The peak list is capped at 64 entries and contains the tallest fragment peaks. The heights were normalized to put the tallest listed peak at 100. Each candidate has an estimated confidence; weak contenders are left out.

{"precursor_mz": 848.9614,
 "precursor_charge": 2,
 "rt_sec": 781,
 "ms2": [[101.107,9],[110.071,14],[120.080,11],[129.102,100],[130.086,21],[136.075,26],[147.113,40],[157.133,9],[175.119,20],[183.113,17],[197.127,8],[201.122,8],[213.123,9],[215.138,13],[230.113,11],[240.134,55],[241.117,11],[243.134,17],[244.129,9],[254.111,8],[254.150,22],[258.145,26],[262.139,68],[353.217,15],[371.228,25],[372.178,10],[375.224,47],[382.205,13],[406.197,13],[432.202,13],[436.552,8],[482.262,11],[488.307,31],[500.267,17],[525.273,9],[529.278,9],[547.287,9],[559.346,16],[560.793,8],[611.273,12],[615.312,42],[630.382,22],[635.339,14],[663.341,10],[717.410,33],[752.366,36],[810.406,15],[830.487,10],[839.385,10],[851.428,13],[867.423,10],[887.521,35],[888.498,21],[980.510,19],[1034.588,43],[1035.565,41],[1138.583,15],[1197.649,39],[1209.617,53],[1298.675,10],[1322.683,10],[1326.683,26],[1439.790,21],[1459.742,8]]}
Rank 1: KELEYFGLSAAILDK
Match probability: 0.99
Modified residues: none; Elemental formula: C79H125N17O24; Share of listed intensity explained: 75%; Bond coverage: 13 of 14; Order taken from the database: K1-E2
Ion assignments: 101.107: a1+ | 120.080: immonium F | 129.102: y1-H2O+ | 130.086: y1-NH3+ | 136.075: immonium Y | 147.113: y1+ | 183.113: int LS-H2O | 201.122: int LS | 215.138: int EL-CO | 230.113: int SAA | 240.134: b2-H2O+ | 241.117: b2-NH3+ | 243.134: int EL | 244.129: y2-H2O+ | 258.145: b2+ | 262.139: y2+ | 353.217: b3-H2O+ | 371.228: b3+ | 372.178: int ELE | 375.224: y3+ | 406.197: int LEY | 482.262: b4-H2O+ | 488.307: y4+ | 500.267: b4+ | 525.273: b9-H2O++ | 559.346: y5+ | 560.793: b10-H2O++ | 630.382: y6+ | 635.339: a5+ | 663.341: b5+ | 717.410: y7+ | 810.406: b6+ | 830.487: y8+ | 867.423: b7+ | 887.521: y9+ | 980.510: b8+ | 1034.588: y10+ | 1138.583: b10+ | 1197.649: y11+ | 1209.617: b11+ | 1322.683: b12+ | 1326.683: y12+ | 1439.790: y13+

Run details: Sample conditions: material: cells. The protein sample was treated with trypsin for digestion. Spectrometer: Orbitrap Fusion Lumos.